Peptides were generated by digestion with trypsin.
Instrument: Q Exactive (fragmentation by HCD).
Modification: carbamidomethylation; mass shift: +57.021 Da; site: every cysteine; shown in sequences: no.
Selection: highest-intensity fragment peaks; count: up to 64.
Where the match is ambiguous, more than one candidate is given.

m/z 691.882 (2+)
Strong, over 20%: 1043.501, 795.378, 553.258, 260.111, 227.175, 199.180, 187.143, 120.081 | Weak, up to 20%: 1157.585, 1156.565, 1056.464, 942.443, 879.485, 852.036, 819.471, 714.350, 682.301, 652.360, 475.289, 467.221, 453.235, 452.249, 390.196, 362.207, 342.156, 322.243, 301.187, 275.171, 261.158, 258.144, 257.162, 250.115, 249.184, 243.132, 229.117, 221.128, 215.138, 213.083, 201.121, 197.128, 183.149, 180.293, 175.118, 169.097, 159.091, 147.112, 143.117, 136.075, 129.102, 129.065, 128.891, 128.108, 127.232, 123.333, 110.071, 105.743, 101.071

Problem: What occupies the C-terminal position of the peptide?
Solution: K (lysine).

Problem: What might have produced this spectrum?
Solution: LLLTFIEYDQK (confidence 0.99)

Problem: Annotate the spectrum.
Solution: 101.071 is Imm-Q, 120.081 is Imm-F, 129.102 is y1-H2O, 136.075 is Imm-Y, 147.112 is y1, 187.143 is internal LT-CO, 197.128 is internal LT-H2O, 199.180 is a2, 215.138 is internal LT, 227.175 is b2, 243.132 is internal IE, 258.144 is y2-NH3, 261.158 is internal FI, 275.171 is y2, 322.243 is b3-H2O, 362.207 is internal LTF, 390.196 is y3, 475.289 is internal LLTF, 553.258 is y4, 682.301 is y5, 795.378 is y6, 942.443 is y7, 1043.501 is y8

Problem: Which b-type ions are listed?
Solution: b2.